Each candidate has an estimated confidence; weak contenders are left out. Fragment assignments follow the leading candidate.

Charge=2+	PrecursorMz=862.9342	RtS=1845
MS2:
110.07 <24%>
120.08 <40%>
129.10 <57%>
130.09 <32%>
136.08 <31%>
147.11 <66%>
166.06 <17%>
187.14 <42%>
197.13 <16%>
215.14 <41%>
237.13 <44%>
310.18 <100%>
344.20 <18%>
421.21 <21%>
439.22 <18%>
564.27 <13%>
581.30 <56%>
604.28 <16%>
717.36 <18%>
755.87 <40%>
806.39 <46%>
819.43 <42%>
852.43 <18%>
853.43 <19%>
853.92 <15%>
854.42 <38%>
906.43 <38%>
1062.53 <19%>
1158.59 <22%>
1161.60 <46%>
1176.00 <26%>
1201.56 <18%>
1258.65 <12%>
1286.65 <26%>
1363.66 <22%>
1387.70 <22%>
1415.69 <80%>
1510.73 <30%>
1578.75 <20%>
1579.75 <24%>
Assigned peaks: 120.08 -> imm F, 129.10 -> y1-H2O, 130.09 -> y1-NH3, 136.08 -> imm Y, 147.11 -> y1, 187.14 -> a2, 197.13 -> b2-H2O, 215.14 -> b2, 310.18 -> y2, 344.20 -> b3-H2O, 421.21 -> y3-H2O, 439.22 -> y3, 564.27 -> b5, 581.30 -> y9++, 755.87 -> y12++, 806.39 -> y13++, 819.43 -> b7, 853.92 -> parent-H2O++, 854.42 -> parent-NH3++, 906.43 -> y7, 1062.53 -> y8, 1158.59 -> b10, 1161.60 -> y9, 1258.65 -> a11, 1286.65 -> b11, 1363.66 -> y11, 1387.70 -> a12, 1415.69 -> b12, 1510.73 -> y12, 1578.75 -> b13, 1579.75 -> b13 iso1
Peptide candidates:
1. ITFSDVRPNQQEYK, probability 0.99
Modifications: none
Elemental formula: C76H117N21O25
Precursor error: +0.5 ppm
Taxon: Homo sapiens
Neutral mass: 1723.854 Da

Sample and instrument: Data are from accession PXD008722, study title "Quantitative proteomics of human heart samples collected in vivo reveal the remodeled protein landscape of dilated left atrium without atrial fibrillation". The analysed material came from Homo sapiens. The sample: material: right atrium biopsy; clinical group: mitral valve regurgitation; fraction: 2. The protease used was trypsin. The fragmentation method was HCD, and the measurements were made on Q Exactive.